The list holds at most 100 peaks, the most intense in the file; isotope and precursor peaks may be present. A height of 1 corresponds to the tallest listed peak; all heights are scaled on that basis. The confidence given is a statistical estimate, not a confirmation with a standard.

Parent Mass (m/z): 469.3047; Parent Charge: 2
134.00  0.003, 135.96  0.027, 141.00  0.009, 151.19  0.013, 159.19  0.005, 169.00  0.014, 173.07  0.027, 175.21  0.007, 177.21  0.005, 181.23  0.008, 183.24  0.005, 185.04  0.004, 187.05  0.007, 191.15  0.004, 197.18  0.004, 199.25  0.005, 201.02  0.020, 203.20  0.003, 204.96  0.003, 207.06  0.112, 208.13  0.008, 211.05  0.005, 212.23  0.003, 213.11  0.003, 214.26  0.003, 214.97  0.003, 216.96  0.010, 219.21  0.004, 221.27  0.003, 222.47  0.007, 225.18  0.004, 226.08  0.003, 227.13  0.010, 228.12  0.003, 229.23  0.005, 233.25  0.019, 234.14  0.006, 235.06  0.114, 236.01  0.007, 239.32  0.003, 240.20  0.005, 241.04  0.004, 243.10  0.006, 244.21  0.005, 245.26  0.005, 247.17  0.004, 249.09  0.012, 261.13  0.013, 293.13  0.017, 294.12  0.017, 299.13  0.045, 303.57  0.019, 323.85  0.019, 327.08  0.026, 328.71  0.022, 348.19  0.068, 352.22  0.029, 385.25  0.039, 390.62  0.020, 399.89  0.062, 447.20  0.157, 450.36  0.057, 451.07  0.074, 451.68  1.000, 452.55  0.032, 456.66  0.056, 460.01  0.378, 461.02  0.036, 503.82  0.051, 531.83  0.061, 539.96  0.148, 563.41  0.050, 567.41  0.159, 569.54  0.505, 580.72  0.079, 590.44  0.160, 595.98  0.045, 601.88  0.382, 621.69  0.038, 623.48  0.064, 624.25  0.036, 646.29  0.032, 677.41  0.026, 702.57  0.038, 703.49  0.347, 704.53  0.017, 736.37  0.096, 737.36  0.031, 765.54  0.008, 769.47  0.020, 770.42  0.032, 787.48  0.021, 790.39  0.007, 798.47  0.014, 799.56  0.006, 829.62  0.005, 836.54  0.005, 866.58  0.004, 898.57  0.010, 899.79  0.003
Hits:
#1 AYILNLVK(+4), fairly high
Modified residues: a SILAC label on K8 | Monoisotopic mass: 936.5946 Da | Backbone bonds with an ion: 3 of 7 | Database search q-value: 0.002 | Protein: T-complex protein 1 subunit delta (CCT4, P50991)
Peaks accounted for:
| m/z | ion |
|---|---|
| 135.96 | imm. Y |
| 207.06 | a2 |
| 235.06 | b2 |
| 348.19 | b3 |
| 352.22 | y6^2 |
| 460.01 | parent-18^2 |
| 590.44 | y5 |
| 703.49 | y6 |
| 704.53 | y6 isotope |
| 770.42 | b7-17 |
| 787.48 | b7 |

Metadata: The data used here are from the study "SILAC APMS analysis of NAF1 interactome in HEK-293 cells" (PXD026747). Sample organism: Homo sapiens. Sample conditions: strain: Flp-In T-REx 293; material: cells; time: 3 h induction. Digestion: trypsin. Instrument: LTQ Orbitrap Elite. Fragment masses are of low resolution, good to about 0.5 m/z.